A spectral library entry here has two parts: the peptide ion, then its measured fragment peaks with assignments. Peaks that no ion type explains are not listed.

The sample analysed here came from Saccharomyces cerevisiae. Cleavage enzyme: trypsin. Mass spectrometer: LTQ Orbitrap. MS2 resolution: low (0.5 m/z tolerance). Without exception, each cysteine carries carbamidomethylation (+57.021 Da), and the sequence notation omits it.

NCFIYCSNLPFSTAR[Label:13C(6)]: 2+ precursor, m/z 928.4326
911.49=100 y8
1321.87=42 y11
1158.63=33 y10
797.42=15 y7
998.70=14 y9
1434.55=13 y12
1581.70=11 y13
535.28=10 b4
1144.44=8 a9
Certainty: near certain